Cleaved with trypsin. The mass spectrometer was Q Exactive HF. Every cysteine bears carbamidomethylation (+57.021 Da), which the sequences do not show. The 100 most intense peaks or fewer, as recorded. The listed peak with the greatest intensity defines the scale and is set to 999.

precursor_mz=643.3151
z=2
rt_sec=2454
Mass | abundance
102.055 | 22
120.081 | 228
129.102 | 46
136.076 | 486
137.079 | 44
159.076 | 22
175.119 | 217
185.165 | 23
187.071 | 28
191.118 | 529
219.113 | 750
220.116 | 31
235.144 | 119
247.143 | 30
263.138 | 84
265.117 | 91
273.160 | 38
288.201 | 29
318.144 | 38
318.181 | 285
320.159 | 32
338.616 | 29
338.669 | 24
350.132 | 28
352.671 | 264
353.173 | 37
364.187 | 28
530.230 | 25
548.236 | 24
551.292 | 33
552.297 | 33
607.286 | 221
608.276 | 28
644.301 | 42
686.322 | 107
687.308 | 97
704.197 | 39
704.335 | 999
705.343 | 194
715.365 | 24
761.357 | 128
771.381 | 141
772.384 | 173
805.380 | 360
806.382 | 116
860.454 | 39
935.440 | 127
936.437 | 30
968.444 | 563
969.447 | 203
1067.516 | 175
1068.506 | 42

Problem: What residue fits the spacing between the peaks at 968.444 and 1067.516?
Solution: Peak-to-peak difference 99.072; matches valine (V), residue mass 99.068.

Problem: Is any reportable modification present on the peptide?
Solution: No reportable modification.

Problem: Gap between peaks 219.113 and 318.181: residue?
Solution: Gap: 99.068 | Match: valine (V) | Residue mass: 99.068

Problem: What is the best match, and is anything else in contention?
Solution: AFVYTPPGYDR (confidence 0.99)

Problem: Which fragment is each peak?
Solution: y6 (704.335), b2 (219.113), y8 (968.444), a2 (191.118), immonium Y (136.076), y7 (805.380), b3 (318.181), y6++ (352.671), immonium F (120.081), y5 (607.286), y1 (175.119), y8 isotope (969.447), y6 isotope (705.343), y9 (1067.516), int(VY-CO) (235.144), y7 isotope (806.382), y6-H2O (686.322), y6-NH3 (687.308), int(YT) (265.117), int(VY) (263.138), immonium Y isotope (137.079), int(PGY) (318.144), y6++ isotope (353.173), b2 isotope (220.116), int(FV) (247.143), int(VYT) (364.187)

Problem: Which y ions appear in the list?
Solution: y1, y5, y6, y7, y8 and y9.

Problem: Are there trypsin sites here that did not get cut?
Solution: Missed sites: 0.

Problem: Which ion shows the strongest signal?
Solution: The signal at m/z 704.335 corresponds to y6, namely the last 6 residues (PPGYDR), charge 1+.

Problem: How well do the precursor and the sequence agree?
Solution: Error in ppm: +1.4 (calculated m/z 643.3142).